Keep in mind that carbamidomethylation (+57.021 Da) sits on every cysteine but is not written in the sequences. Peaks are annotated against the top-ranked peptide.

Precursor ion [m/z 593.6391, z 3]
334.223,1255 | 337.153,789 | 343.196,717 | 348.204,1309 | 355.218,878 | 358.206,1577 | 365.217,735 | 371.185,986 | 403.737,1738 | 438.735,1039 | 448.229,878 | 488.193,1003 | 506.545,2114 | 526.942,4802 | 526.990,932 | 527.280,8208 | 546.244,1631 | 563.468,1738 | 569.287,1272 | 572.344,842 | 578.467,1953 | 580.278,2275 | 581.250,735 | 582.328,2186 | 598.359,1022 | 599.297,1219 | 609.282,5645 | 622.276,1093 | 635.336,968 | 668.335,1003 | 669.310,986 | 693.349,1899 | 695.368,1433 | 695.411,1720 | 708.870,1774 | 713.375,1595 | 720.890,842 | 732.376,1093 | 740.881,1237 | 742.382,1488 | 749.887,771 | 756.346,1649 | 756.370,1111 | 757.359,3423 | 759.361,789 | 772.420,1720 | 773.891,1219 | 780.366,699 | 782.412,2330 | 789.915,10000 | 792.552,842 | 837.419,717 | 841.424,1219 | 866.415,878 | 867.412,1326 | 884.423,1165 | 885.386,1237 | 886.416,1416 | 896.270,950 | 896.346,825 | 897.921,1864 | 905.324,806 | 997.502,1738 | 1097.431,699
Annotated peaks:
365.217 y3
609.282 y5
756.346 y6
884.423 y7
997.502 y8
789.915 y13++
526.942 y13+++
669.310 b6
782.412 b7
866.415 y7-H2O
732.376 y12-H2O++
582.328 int PQKDL
695.411 int PQKDLI
527.280 y13+++ isotope
Proposed peptide: AEPQKDLIQFEDFAK 99%
Molecular formula: C81H123N19O26
Monoisotopic mass: 1777.8887 Da
Mass error: +3.8 ppm
Intensity explained: 41%
Bonds covered: 7 of 14
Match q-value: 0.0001
Source protein: Methionine--tRNA ligase (metG, A5FLM7)
Location: 599-613
Order not fixed by the main ion series: A1-E2, P3-D6, E11-D12, F13-K15

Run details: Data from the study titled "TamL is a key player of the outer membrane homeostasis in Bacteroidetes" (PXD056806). The specimen is from Flavobacterium johnsoniae. The sample: medium: CYE medium. The proteins had been digested by trypsin. The instrument used was timsTOF Pro.